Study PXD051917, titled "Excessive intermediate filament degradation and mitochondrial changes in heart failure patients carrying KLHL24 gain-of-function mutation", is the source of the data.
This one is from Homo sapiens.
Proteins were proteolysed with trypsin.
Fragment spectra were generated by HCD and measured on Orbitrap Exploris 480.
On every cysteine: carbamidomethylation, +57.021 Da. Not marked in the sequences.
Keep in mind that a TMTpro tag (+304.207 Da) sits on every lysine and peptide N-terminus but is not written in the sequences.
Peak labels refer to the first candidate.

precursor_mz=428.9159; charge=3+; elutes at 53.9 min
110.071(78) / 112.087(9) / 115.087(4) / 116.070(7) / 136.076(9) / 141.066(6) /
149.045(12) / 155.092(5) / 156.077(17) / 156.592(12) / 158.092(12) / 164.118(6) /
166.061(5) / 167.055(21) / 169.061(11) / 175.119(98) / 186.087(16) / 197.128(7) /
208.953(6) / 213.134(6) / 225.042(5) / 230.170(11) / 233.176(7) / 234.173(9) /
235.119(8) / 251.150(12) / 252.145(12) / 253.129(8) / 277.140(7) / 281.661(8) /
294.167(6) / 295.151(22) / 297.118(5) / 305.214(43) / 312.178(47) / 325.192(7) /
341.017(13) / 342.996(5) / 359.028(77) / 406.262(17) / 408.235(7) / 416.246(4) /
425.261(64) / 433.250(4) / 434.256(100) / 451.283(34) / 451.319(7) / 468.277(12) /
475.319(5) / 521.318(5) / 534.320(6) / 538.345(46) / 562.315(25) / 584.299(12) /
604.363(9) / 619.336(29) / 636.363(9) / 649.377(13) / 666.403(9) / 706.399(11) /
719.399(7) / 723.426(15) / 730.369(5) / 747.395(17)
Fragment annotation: b1 (434.256); y1 (175.119); immonium H (110.071); y3 (425.261); y2 (312.178); y4 (538.345); cleaved tag (305.214); b3 (619.336); b2 (562.315); y2-NH3 (295.151); b4 (747.395); a1 (406.262); internal QG (186.087); y6 (723.426); y5-NH3 (649.377); y2++ (156.592); internal LH (251.150); y1-NH3 (158.092); y6-NH3 (706.399); immonium R-NH3 (112.087); y5 (666.403); y3-NH3 (408.235); y5-NH3++ (325.192); a4 (719.399); y3++ (213.134); a2 (534.320); y2-H2O (294.167); y4-NH3 (521.318); b4-NH3 (730.369)
Top hit: EQGQLLHR
Estimated probability: 0.99
Mods: only the fixed ones; Molecular formula: C49[13C]7H94N16[15N]2O16; Theoretical neutral mass: 1283.7271 Da; Mass error: -0.9 ppm; Explained intensity: 66%; Bonds covered: 7 of 7; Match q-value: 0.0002; Taxon: Homo sapiens; Precursor neutral mass: 1283.726 Da